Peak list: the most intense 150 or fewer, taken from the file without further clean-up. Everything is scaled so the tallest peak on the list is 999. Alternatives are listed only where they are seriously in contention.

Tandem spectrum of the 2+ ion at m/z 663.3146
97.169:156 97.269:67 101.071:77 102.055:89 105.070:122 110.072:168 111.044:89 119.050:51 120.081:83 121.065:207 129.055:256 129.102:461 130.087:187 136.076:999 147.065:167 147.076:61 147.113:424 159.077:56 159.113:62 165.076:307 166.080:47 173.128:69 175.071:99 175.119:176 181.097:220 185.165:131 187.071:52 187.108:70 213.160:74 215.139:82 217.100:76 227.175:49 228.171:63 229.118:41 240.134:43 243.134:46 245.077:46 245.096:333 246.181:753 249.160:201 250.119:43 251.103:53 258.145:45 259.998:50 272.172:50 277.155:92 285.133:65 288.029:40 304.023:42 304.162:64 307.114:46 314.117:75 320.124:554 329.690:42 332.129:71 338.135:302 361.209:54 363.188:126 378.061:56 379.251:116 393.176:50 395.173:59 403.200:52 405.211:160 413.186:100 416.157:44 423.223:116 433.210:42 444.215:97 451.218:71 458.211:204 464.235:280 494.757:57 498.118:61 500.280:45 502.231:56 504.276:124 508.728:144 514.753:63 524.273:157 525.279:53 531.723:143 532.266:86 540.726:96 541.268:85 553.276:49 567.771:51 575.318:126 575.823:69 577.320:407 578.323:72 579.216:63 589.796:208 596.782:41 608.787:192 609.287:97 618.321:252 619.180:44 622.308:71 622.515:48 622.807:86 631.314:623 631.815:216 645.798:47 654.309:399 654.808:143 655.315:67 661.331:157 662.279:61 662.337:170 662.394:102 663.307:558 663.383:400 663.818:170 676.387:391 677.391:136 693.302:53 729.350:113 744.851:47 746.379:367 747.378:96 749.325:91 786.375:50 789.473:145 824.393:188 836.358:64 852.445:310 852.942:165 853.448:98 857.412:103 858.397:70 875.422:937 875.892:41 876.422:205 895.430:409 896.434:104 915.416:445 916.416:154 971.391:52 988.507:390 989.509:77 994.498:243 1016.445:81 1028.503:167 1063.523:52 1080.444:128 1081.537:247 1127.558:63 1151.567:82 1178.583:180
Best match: M(+15.99)PSVAYHYDVK (near certain)
PTMs: oxidation on M1; Calculated monoisotopic mass: 1324.6122 Da; Residues whose order the peaks leave open: none
What each peak is: imm Y 136.076 | y2 246.181 | precursor-64^2+ 631.314 | y1-18 129.102 | y1 147.113 | y7 895.430 | precursor-18^2+ 654.309 | b2 245.096 | y9 1081.537 | y8 994.498 | b2-64 181.097 | precursor-64^2+ iso1 631.815 | y10^2+ 589.796 | y6 824.393 | y1-17 130.087 | y10 1178.583 | imm H 110.072 | y4 524.273 | y5 661.331 | b9-18^2+ 531.723 | precursor-18^2+ iso1 654.808 | b9 1080.444 | y7 iso1 896.434 | b4-18 413.186 | b9^2+ 540.726 | y9-18^2+ 532.266 | y9^2+ 541.268 | b9-64 1016.445 | a2 217.100 | b3-18 314.117 | b3 332.129 | precursor-18^2+ iso2 655.315 | y2-18 228.171 | YHYD internal 579.216 | b5 502.231 | y3 361.209 | y4 iso1 525.279 | y9-18 1063.523 | SVA internal 258.145 | HYD internal 416.157 | SVA-18 internal 240.134

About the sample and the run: The sample derives from Drosophila melanogaster. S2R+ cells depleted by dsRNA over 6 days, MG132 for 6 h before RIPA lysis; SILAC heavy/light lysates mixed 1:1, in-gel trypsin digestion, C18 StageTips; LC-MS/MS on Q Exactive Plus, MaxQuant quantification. Experimental condition: strain: S2R+; material: cells; genotype: control knockdown (lacZ dsRNA). Proteins were cut into peptides with trypsin. Tandem mass spectra were obtained on Q Exactive Plus by means of HCD fragmentation.